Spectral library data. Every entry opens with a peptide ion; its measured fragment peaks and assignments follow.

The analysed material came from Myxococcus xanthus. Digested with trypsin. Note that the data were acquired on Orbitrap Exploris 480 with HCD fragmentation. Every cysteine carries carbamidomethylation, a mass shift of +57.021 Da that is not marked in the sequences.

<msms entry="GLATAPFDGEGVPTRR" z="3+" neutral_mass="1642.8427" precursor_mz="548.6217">
<MZ>261.159 265.674 267.115 271.178 274.187 295.110 303.214 304.128 315.207 325.187 343.206 360.228 371.752 372.191 378.150 396.158 396.225 400.226 403.232 410.878 413.176 417.256 428.254 434.555 436.241 447.738 448.236 450.751 474.264 477.565 480.250 486.249 493.293 493.757 507.771 514.976 515.310 516.777 529.310 530.341 534.271 539.773 541.274 542.631 560.275 569.322 577.716 577.835 588.308 599.292 602.285 607.305 615.813 618.355 629.409 633.377 633.873 634.308 635.348 641.883 651.333 654.357 659.350 662.862 663.358 692.317 698.423 701.394 701.857 715.374 715.842 722.416 728.375 737.374 742.495 746.360 747.396 766.371 771.956 772.456 784.435 786.445 801.436 802.440 814.434 817.384 872.483 881.467 894.475 895.467 896.490 900.492 930.493 949.505 959.498 999.543 1013.575 1057.604 1137.639 1154.661</MZ>
<relInt>3.9 5.5 47.4 3.6 16.3 30.4 6.6 3.5 12.9 5.6 4.8 4.3 4.8 4.4 9.1 11.8 4.4 3.6 6.7 14.1 5.3 19.4 6.8 3.5 26.1 4.8 7.7 8.1 9.2 4.3 7.2 3.8 4.1 4.3 8.1 7.2 10.2 33.5 5.1 58.9 10.2 12.3 8.4 3.8 7.8 11.5 3.9 100.0 39.8 6.9 5.2 6.2 63.5 4.7 60.5 5.1 5.7 9.0 4.9 38.3 19.0 16.2 3.4 4.2 4.2 3.5 18.0 39.5 26.1 10.6 13.2 3.4 6.9 33.4 9.5 5.3 5.0 10.2 12.4 13.2 9.7 6.6 3.5 68.5 8.2 9.5 3.6 4.5 5.4 8.8 4.4 37.0 5.3 13.0 14.7 3.7 9.3 3.5 4.1 24.9</relInt>
<ion>"" "" "" "" "" "" "" "" "" "b4-H2O" "y6 2+" "" "" "" "" "" "b5-H2O" "" "" "" "" "" "" "" "y8 2+" "" "" "" "" "" "" "" "" "y9 2+" "" "" "" "" "" "" "" "" "" "" "" "" "" "" "" "" "" "y11-NH3 2+" "y11 2+" "" "" "" "" "" "" "" "y12 2+" "" "" "" "" "" "" "" "y13 2+" "" "" "" "y14-H2O 2+" "y14 2+" "" "" "" "" "" "" "" "" "" "" "" "" "" "" "" "" "" "" "" "" "" "" "" "" "" ""</ion>
</msms>
ID confidence: confident

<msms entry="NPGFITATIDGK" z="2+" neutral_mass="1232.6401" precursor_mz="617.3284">
<MZ>251.115 252.097 256.166 261.161 268.167 269.124 283.141 286.140 300.154 301.153 302.150 312.134 317.220 318.181 319.161 330.167 354.145 358.178 369.214 371.171 377.193 387.244 388.196 399.166 415.234 416.190 425.218 432.244 453.213 458.229 484.248 498.270 501.281 502.250 503.271 507.752 512.253 516.283 529.281 530.273 533.295 551.298 560.305 565.295 570.290 573.332 586.309 587.302 591.308 598.359 599.301 599.807 600.302 604.332 607.829 608.321 609.315 641.349 646.338 670.356 686.384 687.365 688.364 705.377 715.360 729.377 731.405 739.361 749.381 755.366 756.372 762.387 763.389 800.450 810.405 810.902 818.462 822.428 857.432 860.447 867.926 868.445 876.458 912.444 915.467 916.477 931.493 940.503 948.526 965.532 996.503 1004.527 1017.521 1018.527 1022.553 1031.521 1032.537 1033.566 1059.514 1119.589</MZ>
<relInt>9.2 15.1 6.5 3.7 3.6 21.0 2.9 3.9 2.7 3.5 16.0 24.4 3.3 3.3 23.2 3.8 3.6 4.4 3.5 18.4 3.2 7.5 10.9 17.4 5.4 15.5 10.6 8.0 3.2 3.3 3.1 2.6 4.6 3.6 2.9 6.4 6.8 4.6 4.7 3.5 18.0 5.9 57.5 6.2 3.6 4.6 3.2 2.7 3.6 3.2 2.9 12.6 38.8 24.8 2.6 18.0 6.2 3.2 2.5 2.5 2.5 7.0 9.8 100.0 5.3 6.2 5.3 3.5 3.3 3.7 4.4 3.4 6.7 6.0 5.7 12.0 64.0 3.1 10.7 3.9 4.1 4.6 4.0 3.1 2.9 4.5 4.5 2.6 2.8 28.6 3.8 10.0 5.7 24.5 41.1 2.5 2.8 2.7 4.0 4.4</relInt>
<ion>"b3-H2O" "b3-NH3" "" "internal FI" "" "b3" "" "internal IDG" "" "y3-H2O" "internal PGF" "" "" "internal GFI" "y3" "internal TID" "" "" "" "" "" "" "a4" "b4-NH3" "internal PGFI" "b4" "" "y4" "" "" "" "" "a5" "" "y10-NH3 2+" "" "b5-NH3" "internal PGFIT" "b5" "" "y5" "y11-H2O 2+" "y11 2+" "" "" "" "" "y6-NH3" "" "" "" "" "" "y6" "" "p-H2O 2+" "" "" "" "" "" "y7-H2O" "" "y7" "" "" "" "" "" "" "" "" "" "y8-H2O" "" "" "y8" "" "" "" "" "" "" "" "" "" "" "" "" "y9" "" "" "" "" "y10" "" "" "" "" ""</ion>
</msms>
ID confidence: confident